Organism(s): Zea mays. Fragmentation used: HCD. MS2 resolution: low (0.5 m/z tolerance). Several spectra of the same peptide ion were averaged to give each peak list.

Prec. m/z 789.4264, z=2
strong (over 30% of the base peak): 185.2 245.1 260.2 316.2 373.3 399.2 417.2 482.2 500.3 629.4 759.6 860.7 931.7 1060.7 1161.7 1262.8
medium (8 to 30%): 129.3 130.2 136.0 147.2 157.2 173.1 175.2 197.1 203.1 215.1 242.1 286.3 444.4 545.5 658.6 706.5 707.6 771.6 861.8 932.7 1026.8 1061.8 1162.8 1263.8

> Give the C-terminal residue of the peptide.
Lysine (K).

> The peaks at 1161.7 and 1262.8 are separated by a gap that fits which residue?
The peaks are 101.1 apart, matching threonine (T) with residue mass 101.0.

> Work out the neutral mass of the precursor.
Result 1576.838 Da; calc: (m/z − 1.00728) × 2.

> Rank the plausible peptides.
[Acetyl]-AMATTEATTLTALLK
Confidence: almost certain, 99%

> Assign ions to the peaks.
* 147.2 = y(1)
* 260.2 = y(2)
* 373.3 = y(3)
* 444.4 = y(4)
* 545.5 = y(5)
* 658.6 = y(6)
* 759.6 = y(7)
* 860.7 = y(8)
* 931.7 = y(9)
* 1060.7 = y(10)
* 1161.7 = y(11)
* 1262.8 = y(12)
* 245.1 = b(2)
* 316.2 = b(3)
* 417.2 = b(4)
* 399.2 = b(4)-18
* 500.3 = b(5)-18
* 629.4 = b(6)-18
* 861.8 = y(8) isotope
* 932.7 = y(9) isotope
* 1061.8 = y(10) isotope
* 1162.8 = y(11) isotope
* 1263.8 = y(12) isotope

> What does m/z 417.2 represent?
The peak at m/z 417.2 is b(4): the first 4 residues (AMAT), charge 1+.

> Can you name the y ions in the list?
y1, y2, y3, y4, y5, y6, y7, y8, y9, y10, y11 and y12.

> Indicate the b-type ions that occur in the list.
b2, b3 and b4.